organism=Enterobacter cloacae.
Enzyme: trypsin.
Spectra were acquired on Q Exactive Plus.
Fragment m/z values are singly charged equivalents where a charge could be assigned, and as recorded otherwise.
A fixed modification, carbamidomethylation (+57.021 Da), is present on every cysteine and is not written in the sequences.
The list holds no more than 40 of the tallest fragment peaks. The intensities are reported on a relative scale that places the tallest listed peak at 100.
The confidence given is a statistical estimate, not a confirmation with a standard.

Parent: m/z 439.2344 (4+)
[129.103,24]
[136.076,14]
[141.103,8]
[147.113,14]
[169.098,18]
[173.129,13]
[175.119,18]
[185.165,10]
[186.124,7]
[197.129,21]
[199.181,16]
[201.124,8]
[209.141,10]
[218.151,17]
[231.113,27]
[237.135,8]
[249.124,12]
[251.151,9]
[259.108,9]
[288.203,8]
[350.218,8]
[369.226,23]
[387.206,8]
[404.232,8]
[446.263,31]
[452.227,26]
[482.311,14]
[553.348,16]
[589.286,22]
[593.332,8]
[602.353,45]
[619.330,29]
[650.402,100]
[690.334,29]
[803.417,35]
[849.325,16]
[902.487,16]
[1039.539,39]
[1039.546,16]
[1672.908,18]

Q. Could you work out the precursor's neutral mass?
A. 1752.908 Da; that is (m/z − 1.00728) times 4.

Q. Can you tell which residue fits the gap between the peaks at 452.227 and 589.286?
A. A residue mass of 137.059, that of histidine (H), matches the observed gap of 137.059.

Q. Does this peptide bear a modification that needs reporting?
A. Yes, the peptide carries oxidation on M3.

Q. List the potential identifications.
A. QLM[+15.9949]NVLHVITHYNR - 0.99

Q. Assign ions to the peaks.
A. {"y1": 175.119, "y3": 452.227, "y4": 589.286, "y5": 690.334, "y6": 803.417, "y7": 902.487, "y8": 1039.546, "int(VLH)": 350.218, "imm Y": 136.076}

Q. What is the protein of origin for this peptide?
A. Alpha-1,4 glucan phosphorylase (TUM16652_09080, A0ABD0BQP2), residues 558 to 571; the same sequence is also encoded elsewhere (other genes: 7).

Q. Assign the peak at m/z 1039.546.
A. m/z 1039.546 is y8: the last 8 residues (HVITHYNR), charge 1+.